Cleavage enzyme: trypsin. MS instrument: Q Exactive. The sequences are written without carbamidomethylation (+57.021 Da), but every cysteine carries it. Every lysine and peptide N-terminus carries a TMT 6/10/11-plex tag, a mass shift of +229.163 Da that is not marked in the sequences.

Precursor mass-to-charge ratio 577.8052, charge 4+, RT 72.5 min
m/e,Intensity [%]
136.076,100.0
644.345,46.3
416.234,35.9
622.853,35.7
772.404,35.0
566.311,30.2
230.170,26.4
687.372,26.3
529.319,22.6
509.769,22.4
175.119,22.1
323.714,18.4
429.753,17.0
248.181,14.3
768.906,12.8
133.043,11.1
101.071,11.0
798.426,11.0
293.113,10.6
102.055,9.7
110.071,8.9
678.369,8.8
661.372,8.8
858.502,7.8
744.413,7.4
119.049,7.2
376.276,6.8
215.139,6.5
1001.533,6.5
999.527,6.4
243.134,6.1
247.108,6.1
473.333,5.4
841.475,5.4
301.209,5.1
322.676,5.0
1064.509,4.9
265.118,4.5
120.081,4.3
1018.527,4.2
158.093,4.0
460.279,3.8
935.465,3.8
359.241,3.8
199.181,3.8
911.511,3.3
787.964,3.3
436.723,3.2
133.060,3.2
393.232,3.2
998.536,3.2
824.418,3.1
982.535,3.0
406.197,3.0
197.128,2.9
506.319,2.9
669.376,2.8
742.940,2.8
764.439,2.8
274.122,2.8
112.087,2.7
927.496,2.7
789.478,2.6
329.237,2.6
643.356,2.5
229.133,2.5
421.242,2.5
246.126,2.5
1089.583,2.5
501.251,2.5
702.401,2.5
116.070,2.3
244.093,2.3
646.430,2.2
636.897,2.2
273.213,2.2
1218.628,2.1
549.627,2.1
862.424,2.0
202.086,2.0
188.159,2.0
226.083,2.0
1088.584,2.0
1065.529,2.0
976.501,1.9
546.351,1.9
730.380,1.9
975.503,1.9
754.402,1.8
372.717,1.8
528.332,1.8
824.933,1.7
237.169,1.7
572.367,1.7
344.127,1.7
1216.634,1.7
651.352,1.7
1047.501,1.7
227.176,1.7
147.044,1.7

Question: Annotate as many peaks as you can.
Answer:
ion	m/z
y1+ +R	175.119
y3++ +NK	323.714
y5+ +PD	858.502
y5++	429.753
y6+ +C	1018.527
y6++	509.769
y7++ +L	566.311
y8++ +L	622.853
y9++ +E	687.372
y10++ +Y	768.906
b1+ +A	301.209
b2+ +D	416.234
b3+ +L	529.319
b4+ +D	644.345
b5+ +Q	772.404
b6+ +Y	935.465
b7+ +E	1064.509
y1-NH3+	158.093
y4-NH3+	744.413
y4-NH3++	372.717
y5-NH3+	841.475
y5-NH3++	421.242
y6-NH3++	501.251
y9-H2O++	678.369
y11-NH3++	824.418
a1+	273.213
internal-LL-CO	199.181
internal-EL-CO	215.139
internal-LL	227.176
internal-EL	243.134
internal-DQ	244.093
internal-LC-CO	246.126
internal-YE-CO	265.118
internal-LC	274.122
internal-YE	293.113
internal-YEL	406.197
Imm-Q	101.071
Imm-E	102.055
Imm-R-NH3	112.087
Imm-C(cam)	133.043
Imm-Y	136.076
intact tag	230.170

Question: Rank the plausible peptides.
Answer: ADLDQYELLCPDNKR (0.99)

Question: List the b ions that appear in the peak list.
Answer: b1, b2, b3, b4, b5, b6 and b7.

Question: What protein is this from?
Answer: Serotransferrin (INHCA, A0A8C0TKF4), residues 291 to 305; the same sequence is also encoded elsewhere (other genes: 1).

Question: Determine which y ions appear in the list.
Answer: y1, y3, y5, y6, y7, y8, y9 and y10.

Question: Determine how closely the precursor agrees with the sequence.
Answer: The calculated m/z equals 577.8056; accordingly, the error equals -0.8 ppm.